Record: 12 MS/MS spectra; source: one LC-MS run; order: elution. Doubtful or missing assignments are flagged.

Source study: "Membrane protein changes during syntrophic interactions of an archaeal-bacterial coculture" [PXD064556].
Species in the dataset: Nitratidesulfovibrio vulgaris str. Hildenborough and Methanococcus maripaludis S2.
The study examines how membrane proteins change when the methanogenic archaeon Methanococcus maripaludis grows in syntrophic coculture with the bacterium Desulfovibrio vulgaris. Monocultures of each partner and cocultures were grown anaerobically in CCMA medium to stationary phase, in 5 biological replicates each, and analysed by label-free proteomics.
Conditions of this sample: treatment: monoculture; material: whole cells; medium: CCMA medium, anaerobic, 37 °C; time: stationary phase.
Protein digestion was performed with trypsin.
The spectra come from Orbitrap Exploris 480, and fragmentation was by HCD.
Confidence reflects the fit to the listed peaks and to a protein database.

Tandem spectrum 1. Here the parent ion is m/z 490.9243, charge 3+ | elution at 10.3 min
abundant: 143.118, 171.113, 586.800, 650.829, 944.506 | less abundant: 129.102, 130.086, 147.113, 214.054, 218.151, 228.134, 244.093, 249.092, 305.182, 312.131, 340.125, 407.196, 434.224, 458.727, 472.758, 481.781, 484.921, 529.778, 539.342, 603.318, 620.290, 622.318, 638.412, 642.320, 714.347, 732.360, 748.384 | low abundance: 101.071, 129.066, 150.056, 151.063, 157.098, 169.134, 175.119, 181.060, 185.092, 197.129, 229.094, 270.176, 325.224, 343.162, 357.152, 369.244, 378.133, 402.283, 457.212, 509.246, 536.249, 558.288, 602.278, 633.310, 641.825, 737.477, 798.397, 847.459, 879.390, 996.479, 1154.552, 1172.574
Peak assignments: 147.113: y1 +K; 218.151: y2 +A; 305.182: y3 +S; 434.224: y4 +E; 620.290: y6 +GE; 748.384: y7 +K; 847.459: y8 +V; 944.506: y9 +P; 472.758: y9(2+); 529.778: y10(2+) +N; 558.288: y11(2+) +G; 586.800: y12(2+) +G; 622.318: y13(2+) +A; 650.829: y14(2+) +G; 171.113: b2 +GL; 228.134: b3 +G; 129.102: y1-H2O; 130.086: y1-NH3; 602.278: y6-H2O; 641.825: y14-H2O(2+); 642.320: y14-NH3(2+); 509.246: b7-H2O; 143.118: a2; 484.921: parent-H2O(3+); 101.071: internal-GA-CO; 129.066: internal-GA; 169.134: internal-PV-CO; 197.129: internal-PV; 229.094: internal-GGN; 325.224: internal-PVK
Match: GLGAGGNPVKGEESAK (near certain, 99%)
Error: +2.5 ppm

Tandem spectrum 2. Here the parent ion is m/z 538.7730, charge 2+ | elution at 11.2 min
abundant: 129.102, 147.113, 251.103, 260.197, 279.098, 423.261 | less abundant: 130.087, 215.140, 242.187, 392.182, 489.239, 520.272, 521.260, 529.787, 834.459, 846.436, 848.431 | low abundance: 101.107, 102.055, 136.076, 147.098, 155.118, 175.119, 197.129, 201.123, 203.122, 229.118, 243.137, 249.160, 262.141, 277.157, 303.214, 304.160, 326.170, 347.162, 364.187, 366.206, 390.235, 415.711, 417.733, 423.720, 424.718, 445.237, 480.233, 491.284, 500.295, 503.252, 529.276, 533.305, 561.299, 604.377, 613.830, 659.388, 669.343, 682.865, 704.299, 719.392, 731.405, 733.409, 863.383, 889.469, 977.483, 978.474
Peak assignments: 175.119: y1 +R; 303.214: y2 +K; 533.305: y4 +TE; 719.392: y5 +W; 848.431: y6 +E; 424.718: y6(2+); 977.483: y7 +E; 489.239: y7(2+); 229.118: b2 +VE; 415.711: y6-H2O(2+); 480.233: y7-H2O(2+); 201.123: a2; 101.107: immonium K; 102.055: immonium E
Match: VEEWTEKR (very likely, 90%)
Error: +1.5 ppm

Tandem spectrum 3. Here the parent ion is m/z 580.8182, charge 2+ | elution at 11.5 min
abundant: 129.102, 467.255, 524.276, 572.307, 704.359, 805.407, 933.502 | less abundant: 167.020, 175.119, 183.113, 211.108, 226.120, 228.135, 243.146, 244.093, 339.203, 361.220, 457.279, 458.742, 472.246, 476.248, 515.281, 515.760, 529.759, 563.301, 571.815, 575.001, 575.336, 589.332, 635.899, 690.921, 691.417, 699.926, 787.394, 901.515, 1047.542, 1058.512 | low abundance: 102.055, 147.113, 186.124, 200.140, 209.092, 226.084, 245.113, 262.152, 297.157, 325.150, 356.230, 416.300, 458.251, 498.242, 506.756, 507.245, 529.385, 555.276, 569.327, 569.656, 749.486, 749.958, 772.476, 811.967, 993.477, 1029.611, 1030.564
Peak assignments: 175.119: y1 +R; 262.152: y2 +S; 361.220: y3 +V; 476.248: y4 +D; 589.332: y5 +I; 704.359: y6 +D; 805.407: y7 +T; 933.502: y8 +K; 467.255: y8(2+); 1047.542: y9 +N; 524.276: y9(2+); 228.135: b2 +LN; 356.230: b3 +K; 457.279: b4 +T; 572.307: b5 +D; 787.394: y7-H2O; 458.251: y8-H2O(2+); 458.742: y8-NH3(2+); 515.760: y9-NH3(2+); 211.108: b2-NH3; 339.203: b3-NH3; 555.276: b5-NH3; 200.140: a2; 571.815: parent-H2O(2+); 243.146: internal-NK
Match: LNKTDIDVSR (near certain, 99%)
Error: +1.8 ppm
Probably mixed in: ENVQIKKENEILKR [z=3] - 244.093: b2; 416.300: y3; 529.385: y4; 901.515: y7; 1029.611: y8

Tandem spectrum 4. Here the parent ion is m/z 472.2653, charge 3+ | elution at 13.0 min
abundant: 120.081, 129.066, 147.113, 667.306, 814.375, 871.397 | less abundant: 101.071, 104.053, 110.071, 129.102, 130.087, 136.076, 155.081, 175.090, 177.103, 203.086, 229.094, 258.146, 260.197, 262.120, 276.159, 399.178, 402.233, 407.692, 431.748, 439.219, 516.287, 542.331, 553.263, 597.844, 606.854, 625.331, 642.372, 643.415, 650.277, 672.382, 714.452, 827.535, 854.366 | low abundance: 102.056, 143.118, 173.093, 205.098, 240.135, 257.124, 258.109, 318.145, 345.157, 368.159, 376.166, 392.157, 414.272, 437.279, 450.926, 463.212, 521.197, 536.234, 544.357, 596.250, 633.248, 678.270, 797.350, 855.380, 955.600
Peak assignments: 147.113: y1 +K; 402.233: y4 +PSA; 643.415: y6 +IK; 714.452: y7 +A; 827.535: y8 +L; 414.272: y8(2+); 955.600: y9 +Q; 542.331: y11(2+) +GA; 606.854: y12(2+) +E; 642.372: y13(2+) +A; 203.086: b2 +MA; 129.102: y1-H2O; 130.087: y1-NH3; 597.844: y12-H2O(2+); 175.090: a2; 257.124: internal-GAQ; 258.109: internal-AEG; 101.071: immonium Q; 102.056: immonium E; 104.053: immonium M
Match: MAEGAQLAIKPSAK (near certain, 99%)
Error: +6.4 ppm
Probably mixed in: AGFNNYEK [z=2] - 129.066: b2; 439.219: y3; 553.263: y4; 667.306: y5; 814.375: y6; 871.397: y7

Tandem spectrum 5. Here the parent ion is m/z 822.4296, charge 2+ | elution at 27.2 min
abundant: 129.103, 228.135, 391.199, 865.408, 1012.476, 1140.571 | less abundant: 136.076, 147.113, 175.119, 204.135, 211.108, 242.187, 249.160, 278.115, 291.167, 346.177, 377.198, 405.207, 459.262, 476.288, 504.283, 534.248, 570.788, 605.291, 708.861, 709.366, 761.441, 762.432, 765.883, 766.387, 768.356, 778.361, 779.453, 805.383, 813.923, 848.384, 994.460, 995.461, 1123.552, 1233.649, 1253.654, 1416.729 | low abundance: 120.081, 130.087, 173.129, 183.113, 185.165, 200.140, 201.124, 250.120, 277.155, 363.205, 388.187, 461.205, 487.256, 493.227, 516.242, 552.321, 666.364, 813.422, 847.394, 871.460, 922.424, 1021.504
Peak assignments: 147.113: y1 +K; 204.135: y2 +G; 291.167: y3 +S; 405.207: y4 +N; 534.248: y5 +E; 605.291: y6 +A; 768.356: y7 +Y; 865.408: y8 +P; 1012.476: y9 +F; 1140.571: y10 +K; 570.788: y10(2+); 1253.654: y11 +I; 1416.729: y12 +Y; 708.861: y12(2+); 765.883: y13(2+) +N; 228.135: b2 +LN; 391.199: b3 +Y; 504.283: b4 +I; 779.453: b6 +KF; 129.103: y1-H2O; 130.087: y1-NH3; 388.187: y4-NH3; 516.242: y5-H2O; 847.394: y8-H2O; 848.384: y8-NH3; 994.460: y9-H2O; 1123.552: y10-NH3; 211.108: b2-NH3; 487.256: b4-NH3; 761.441: b6-H2O; 200.140: a2; 363.205: a3; 476.288: a4; 813.422: parent-H2O(2+); 242.187: internal-IK; 249.160: internal-YI-CO; 250.120: internal-NY-CO; 277.155: internal-YI; 278.115: internal-NY; 461.205: internal-PYAE; 552.321: internal-YIKF; 120.081: immonium F; 136.076: immonium Y; 709.366: y12(2+) iso1; 766.387: y13(2+) iso1
Match: LNYIKFPYAENSGK (near certain, 99%)
Error: +5.6 ppm

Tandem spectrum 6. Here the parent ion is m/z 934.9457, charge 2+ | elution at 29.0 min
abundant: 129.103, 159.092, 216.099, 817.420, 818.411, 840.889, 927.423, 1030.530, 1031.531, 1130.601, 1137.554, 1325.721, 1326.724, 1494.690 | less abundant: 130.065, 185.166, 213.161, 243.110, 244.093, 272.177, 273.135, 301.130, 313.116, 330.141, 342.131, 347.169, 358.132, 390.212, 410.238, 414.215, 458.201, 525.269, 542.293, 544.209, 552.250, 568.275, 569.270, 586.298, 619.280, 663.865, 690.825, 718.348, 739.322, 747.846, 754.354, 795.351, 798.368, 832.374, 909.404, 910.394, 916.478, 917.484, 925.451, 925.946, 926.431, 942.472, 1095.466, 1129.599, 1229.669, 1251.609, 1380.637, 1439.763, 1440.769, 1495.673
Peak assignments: 942.472: y8; 216.099: b2 +TN; 330.141: b3 +N; 458.201: b4 +Q; 586.298: b5 +K; 798.368: b7 +PD; 927.423: b8 +E; 1137.554: b10 +PI; 1251.609: b11 +N; 1380.637: b12 +E; 690.825: b12(2+); 1494.690: b13 +N; 747.846: b13(2+); 840.889: b14(2+) +W; 925.451: y8-NH3; 313.116: b3-NH3; 909.404: b8-H2O; 910.394: b8-NH3; 739.322: b13-NH3(2+); 832.374: b14-NH3(2+); 925.946: parent-H2O(2+); 926.431: parent-NH3(2+); 342.131: internal-PDE; 414.215: internal-NWL; 568.275: internal-PINEN; 754.354: internal-PINENW; 159.092: immonium W
Match: TNNQKPDEPINENWLG (near certain, 99%)
Error: +3.6 ppm
Probably mixed in: IVSQNPVVNVVVNDGSAR [z=2] - 213.161: b2; 390.212: y4; 542.293: b5; 619.280: y6; 718.348: y7; 817.420: y8; 1030.530: y10; 1129.599: y11; 1325.721: y13; 1439.763: y14

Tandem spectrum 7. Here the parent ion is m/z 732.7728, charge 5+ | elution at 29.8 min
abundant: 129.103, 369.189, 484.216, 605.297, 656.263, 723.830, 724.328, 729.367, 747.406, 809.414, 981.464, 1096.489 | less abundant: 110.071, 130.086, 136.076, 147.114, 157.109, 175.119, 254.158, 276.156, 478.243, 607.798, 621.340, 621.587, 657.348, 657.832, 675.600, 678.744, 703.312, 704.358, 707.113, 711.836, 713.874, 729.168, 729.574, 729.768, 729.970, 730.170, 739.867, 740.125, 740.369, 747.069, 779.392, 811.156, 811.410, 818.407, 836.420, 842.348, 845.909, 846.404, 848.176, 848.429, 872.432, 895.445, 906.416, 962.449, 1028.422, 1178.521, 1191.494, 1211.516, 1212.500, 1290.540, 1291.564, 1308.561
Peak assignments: 147.114: y1 +K; 276.156: y2 +E; 605.297: y5 +PTM; 704.358: y6 +V; 818.407: y7 +N; 478.243: y8(2+) +H; 607.798: y11(2+) +AST; 713.874: y13(2+) +IV; 779.392: y14(2+) +M; 836.420: y15(2+) +N; 657.348: y18(3+) +VKA; 747.069: y21(3+) +GIV; 962.449: b8; 1178.521: b10 +TD; 845.909: b15(2+); 895.445: b16(2+) +V; 129.103: y1-H2O; 130.086: y1-NH3; 729.168: parent-H2O(5+); 729.367: parent-NH3(5+); 110.071: immonium H; 136.076: immonium Y; 729.574: parent-NH3(5+) iso1; 747.406: y21(3+) iso1; 846.404: b15(2+) iso1
Match: GTLFHNYETDDKGIVVKANMIVASTHNVPTMEK (very likely, 90%)
Error: +4.2 ppm
Probably mixed in: RPDDGDWWYVR [z=2] - 175.119: y1; 369.189: b3; 484.216: b4; 656.263: b6; 809.414: y5; 842.348: b7; 981.464: y7; 1028.422: b8; 1096.489: y8; 1191.494: b9; 1211.516: y9; 1308.561: y10

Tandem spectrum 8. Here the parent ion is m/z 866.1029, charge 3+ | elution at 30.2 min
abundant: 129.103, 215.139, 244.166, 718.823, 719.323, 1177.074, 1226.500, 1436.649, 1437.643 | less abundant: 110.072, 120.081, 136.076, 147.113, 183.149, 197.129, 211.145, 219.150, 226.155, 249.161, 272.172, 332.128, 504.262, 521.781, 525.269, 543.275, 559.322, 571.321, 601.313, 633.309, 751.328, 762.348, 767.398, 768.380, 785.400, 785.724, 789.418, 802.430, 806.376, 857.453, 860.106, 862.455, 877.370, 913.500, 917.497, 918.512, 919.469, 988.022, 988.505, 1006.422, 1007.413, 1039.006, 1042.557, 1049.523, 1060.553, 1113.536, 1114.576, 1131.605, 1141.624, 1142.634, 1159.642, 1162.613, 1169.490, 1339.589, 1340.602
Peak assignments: 147.113: y1 +K; 244.166: y2 +P; 751.328: y7; 1049.523: y10 +GLK; 525.269: y10(2+); 1162.613: y11 +L; 988.022: y18(2+); 719.323: b6; 1177.074: b21(2+); 129.103: y1-H2O; 226.155: y2-H2O; 249.161: a2; 860.106: parent-H2O(3+); 136.076: immonium Y
Match: LYDETPKEDMIVLGLKGGYDDPK (very likely, 90%)
Error: +3.5 ppm
Probably mixed in: EIKGDEIKFVPLGYEDEEMTPR [z=3] - 272.172: y2; 504.262: y4; 543.275: b5; 762.348: y6; 877.370: y7; 913.500: b8; 1006.422: y8; 1159.642: b10; 1226.500: y10; 1339.589: y11; 1436.649: y12

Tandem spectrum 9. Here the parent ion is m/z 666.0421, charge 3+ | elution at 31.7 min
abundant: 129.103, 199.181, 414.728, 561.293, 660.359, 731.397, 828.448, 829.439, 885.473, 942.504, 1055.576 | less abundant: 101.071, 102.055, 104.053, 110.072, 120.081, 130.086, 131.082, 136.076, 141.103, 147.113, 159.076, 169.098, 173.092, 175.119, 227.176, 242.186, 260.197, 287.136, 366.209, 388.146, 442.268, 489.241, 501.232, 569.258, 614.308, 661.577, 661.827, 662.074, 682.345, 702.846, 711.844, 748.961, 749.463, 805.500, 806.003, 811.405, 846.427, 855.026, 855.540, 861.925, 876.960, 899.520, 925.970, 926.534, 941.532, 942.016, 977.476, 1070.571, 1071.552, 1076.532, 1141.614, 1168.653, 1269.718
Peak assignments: 147.113: y1 +K; 260.197: y2 +I; 561.293: y5 +GED; 660.359: y6 +V; 731.397: y7 +A; 828.448: y8 +P; 414.728: y8(2+); 941.532: y9 +I; 1070.571: y10 +E; 1141.614: y11 +A; 1269.718: y12 +K; 885.473: y17(2+); 942.016: y18(2+) +L; 227.176: b2 +LL; 926.534: b9; 1055.576: b10 +E; 1168.653: b11 +I; 129.103: y1-H2O; 130.086: y1-NH3; 242.186: y2-H2O; 876.960: y17-NH3(2+); 199.181: a2; 141.103: internal-PA-CO; 169.098: internal-PA; 388.146: internal-NSDA; 442.268: internal-LKAE; 569.258: internal-PAVGED; 102.055: immonium E
Match: LLNSDALKAEIPAVGEDIK (near certain, 99%)
Error: +7.8 ppm

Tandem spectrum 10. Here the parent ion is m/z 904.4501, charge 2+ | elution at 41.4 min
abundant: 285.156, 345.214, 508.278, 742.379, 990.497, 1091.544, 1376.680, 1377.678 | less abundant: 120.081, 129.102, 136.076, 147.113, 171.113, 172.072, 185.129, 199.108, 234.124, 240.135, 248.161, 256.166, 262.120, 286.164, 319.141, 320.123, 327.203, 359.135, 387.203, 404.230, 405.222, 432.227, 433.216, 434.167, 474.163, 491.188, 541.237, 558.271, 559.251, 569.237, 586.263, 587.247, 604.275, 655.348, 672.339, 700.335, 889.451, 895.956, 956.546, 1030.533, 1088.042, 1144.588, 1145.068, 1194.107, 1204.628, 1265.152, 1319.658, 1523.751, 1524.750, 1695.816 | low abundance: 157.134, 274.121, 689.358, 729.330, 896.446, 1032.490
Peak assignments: 147.113: y1 +K; 248.161: y2 +T; 345.214: y3 +P; 508.278: y4 +Y; 655.348: y5 +F; 742.379: y6 +S; 889.451: y7 +F; 990.497: y8 +T; 1091.544: y9 +T; 1204.628: y10 +I; 1319.658: y11 +D; 1376.680: y12 +G; 1523.751: y13 +F; 171.113: b2 +IG; 285.156: b3 +N; 432.227: b4 +F; 604.275: b6 +GD; 129.102: y1-H2O; 327.203: y3-H2O; 586.263: b6-H2O; 587.247: b6-NH3; 700.335: b7-NH3; 404.230: a4; 172.072: internal-GN; 199.108: internal-PT; 234.124: internal-NF-CO; 262.120: internal-NF; 319.141: internal-GNF; 320.123: internal-FGD; 434.167: internal-NFGD; 120.081: immonium F; 136.076: immonium Y; 1377.678: y12 iso1; 1524.750: y13 iso1
Match: IGNFGDITTFSFYPTK (near certain, 99%)
Error: +1.5 ppm

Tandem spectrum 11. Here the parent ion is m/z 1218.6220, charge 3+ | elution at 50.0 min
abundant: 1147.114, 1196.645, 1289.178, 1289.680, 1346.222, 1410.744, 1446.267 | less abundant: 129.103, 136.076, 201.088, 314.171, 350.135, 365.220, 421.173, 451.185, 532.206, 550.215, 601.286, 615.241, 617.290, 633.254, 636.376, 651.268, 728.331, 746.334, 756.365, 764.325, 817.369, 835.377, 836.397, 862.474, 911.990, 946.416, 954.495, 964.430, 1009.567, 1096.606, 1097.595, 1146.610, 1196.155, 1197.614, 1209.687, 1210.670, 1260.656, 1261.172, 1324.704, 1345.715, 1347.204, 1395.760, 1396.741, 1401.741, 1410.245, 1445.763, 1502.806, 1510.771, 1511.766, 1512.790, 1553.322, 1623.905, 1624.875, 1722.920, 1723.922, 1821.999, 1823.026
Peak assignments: 365.220: y3 +FAK; 636.376: y6 +TGI; 1009.567: y10; 1096.606: y11 +S; 1209.687: y12 +L; 1324.704: y13 +D; 1395.760: y14 +A; 1510.771: y15 +D; 1722.920: y17 +VL; 1821.999: y18 +V; 1146.610: y22(2+); 1196.155: y23(2+) +V; 1260.656: y24(2+) +E; 1289.178: y25(2+) +G; 1345.715: y26(2+) +L; 1410.245: y27(2+) +E; 1445.763: y28(2+) +A; 201.088: b2 +EA; 421.173: b4 +YG; 550.215: b5 +E; 651.268: b6 +T; 835.377: b8 +LA; 964.430: b9 +E; 129.103: y1-H2O; 1401.741: y27-NH3(2+); 532.206: b5-H2O; 633.254: b6-H2O; 746.334: b7-H2O; 817.369: b8-H2O; 946.416: b9-H2O; 314.171: internal-LAE; 350.135: internal-YGE; 451.185: internal-YGET; 136.076: immonium Y; 1147.114: y22(2+) iso1; 1289.680: y25(2+) iso1; 1346.222: y26(2+) iso1; 1446.267: y28(2+) iso1; 1511.766: y15 iso1; 1723.922: y17 iso1
Match: EAYGETLAELGEVNENIVVLDADLSGSTKTGIFAK (toss-up, 50%) / EAYGETLAEIGEVNENIVVLDADLSGSTKTGIFAK (toss-up, 50%)

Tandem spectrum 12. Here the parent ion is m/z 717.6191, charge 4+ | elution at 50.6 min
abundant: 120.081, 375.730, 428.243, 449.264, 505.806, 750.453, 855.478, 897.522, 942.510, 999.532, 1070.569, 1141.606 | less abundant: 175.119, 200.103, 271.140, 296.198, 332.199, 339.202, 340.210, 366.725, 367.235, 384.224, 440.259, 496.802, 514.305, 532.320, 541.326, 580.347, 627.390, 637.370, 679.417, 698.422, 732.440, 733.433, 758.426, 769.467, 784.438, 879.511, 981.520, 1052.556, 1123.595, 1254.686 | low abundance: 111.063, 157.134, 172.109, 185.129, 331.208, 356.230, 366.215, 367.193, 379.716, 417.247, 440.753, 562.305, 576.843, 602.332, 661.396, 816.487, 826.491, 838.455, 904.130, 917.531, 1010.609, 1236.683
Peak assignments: 816.487: y7; 917.531: y8 +T; 784.438: y21(3+)
Match: GTDNEEVHKLAWDALEAATEVAKELK (toss-up, 60%)
Probably mixed in: QAAIPVVAFIAAGSPPMILER [z=3] - 175.119: y1; 200.103: b2; 271.140: b3; 384.224: b4; 417.247: y3; 580.347: b6; 679.417: b7; 750.453: b8; 758.426: y6; 855.478: y7; 897.522: b9; 942.510: y8; 999.532: y9; 1010.609: b10; 1070.569: y10; 1141.606: y11; 1254.686: y12